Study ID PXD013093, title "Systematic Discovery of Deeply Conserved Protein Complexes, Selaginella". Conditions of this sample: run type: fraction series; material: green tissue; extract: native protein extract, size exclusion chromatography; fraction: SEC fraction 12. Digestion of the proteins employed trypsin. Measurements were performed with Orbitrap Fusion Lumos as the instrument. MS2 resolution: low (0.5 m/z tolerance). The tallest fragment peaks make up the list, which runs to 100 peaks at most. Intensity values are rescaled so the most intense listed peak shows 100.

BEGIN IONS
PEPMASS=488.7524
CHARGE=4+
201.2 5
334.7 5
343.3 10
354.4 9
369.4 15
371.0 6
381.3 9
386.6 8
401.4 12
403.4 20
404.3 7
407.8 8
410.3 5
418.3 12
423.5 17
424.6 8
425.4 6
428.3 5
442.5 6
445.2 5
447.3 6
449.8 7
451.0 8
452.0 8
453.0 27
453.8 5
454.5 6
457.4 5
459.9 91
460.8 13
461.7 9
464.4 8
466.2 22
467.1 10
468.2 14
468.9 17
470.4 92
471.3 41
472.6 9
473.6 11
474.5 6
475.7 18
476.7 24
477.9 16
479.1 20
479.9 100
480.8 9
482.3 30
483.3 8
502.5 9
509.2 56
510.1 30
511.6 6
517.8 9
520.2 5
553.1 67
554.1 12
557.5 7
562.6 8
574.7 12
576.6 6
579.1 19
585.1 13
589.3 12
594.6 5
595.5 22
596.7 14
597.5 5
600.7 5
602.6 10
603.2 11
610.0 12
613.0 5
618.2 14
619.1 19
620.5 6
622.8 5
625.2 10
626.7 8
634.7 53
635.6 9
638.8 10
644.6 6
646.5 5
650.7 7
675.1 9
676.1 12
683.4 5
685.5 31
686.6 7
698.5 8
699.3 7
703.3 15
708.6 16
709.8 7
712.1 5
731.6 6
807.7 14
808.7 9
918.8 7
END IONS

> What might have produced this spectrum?
AENLEQYSVISSHPLHK, 99%

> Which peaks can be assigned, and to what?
{"459.9": "y8++", "553.1": "y10++", "509.2": "y9++ or y13+++", "634.7": "y11++", "685.5": "b6", "468.2": "b8++", "517.8": "b9++", "698.5": "y12++", "686.6": "b6 M+1", "428.3": "b4", "201.2": "b2"}

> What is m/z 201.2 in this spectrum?
m/z 201.2 represents b2, namely the first 2 residues (AE), charge 1+.